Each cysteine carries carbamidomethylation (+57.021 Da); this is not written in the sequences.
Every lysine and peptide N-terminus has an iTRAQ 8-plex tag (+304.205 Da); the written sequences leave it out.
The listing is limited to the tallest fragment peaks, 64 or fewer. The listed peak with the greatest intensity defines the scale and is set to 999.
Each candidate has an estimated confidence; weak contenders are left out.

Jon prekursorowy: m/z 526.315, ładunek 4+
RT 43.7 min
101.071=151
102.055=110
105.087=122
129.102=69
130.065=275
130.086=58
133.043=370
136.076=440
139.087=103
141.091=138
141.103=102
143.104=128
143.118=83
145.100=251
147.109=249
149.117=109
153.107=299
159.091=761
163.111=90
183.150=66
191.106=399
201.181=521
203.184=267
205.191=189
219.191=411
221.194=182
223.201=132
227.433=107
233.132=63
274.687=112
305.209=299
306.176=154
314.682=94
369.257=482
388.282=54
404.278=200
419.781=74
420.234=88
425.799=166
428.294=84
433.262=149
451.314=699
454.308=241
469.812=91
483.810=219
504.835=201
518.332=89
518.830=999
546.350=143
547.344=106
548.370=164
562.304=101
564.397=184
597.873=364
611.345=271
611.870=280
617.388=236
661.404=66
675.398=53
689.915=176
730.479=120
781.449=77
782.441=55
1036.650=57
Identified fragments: y1 +K at 451.314, y2 +C at 611.345, y2 2+ at 306.176, y4 +GL at 781.449, b1 2+ +K at 369.257, b2 2+ +L at 425.799, b3 2+ +G at 454.308, b4 +E at 1036.650, b4 2+ at 518.830, b5 2+ +W at 611.870, b6 2+ +V at 661.404, b7 2+ +G at 689.915, E immonium at 102.055, C(cam) immonium at 133.043, W immonium at 159.091, whole tag at 305.209
Shortlist:
#1 KLGEWVGLCK 99%
Intensity explained: 39%
Cleavages seen: 9 of 9
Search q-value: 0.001
Neutral mass: 2101.231 Da

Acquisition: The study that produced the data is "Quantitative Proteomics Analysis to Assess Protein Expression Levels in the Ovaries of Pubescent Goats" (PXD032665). Sample source (organism): Capra hircus. Sample details: strain: Anhui white goat; material: ovary; itraq mix: prepubertal and pubertal ovaries. The proteins had been digested by trypsin. The mass spectrometer was Q Exactive HF.